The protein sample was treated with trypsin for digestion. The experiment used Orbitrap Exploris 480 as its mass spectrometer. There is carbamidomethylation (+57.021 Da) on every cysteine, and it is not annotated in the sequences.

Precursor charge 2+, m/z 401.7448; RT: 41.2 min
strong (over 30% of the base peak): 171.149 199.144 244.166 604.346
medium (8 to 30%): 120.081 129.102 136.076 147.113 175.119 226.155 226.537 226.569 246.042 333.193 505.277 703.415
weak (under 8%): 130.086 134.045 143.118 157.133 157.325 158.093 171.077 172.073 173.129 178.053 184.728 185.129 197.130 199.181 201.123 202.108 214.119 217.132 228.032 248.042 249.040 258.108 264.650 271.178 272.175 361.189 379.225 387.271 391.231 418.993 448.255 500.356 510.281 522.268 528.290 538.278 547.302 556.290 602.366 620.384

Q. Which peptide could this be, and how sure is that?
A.
1) VVVGGFPK (prob. 99%)

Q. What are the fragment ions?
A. 120.081 is imm F, 129.102 is y1-H2O+, 130.086 is y1-NH3+, 147.113 is y1+, 171.149 is a2+, 199.144 is b2+, 214.119 is int. VGG, 226.155 is y2-H2O+, 244.166 is y2+, 361.189 is int. VGGF, 391.231 is y3+, 448.255 is y4+, 505.277 is y5+, 604.346 is y6+, 703.415 is y7+

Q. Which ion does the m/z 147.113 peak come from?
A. Identity of m/z 147.113: y1+ - the last residue (K), charge 1+.

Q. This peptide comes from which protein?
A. Type II secretory pathway, component PulD (Ferpe_1676, H9UDZ1), residues 1317 to 1324.

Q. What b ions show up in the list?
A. b2.

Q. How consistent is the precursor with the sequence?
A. Against the calculated m/z of 401.7447, the error is +0.2 ppm.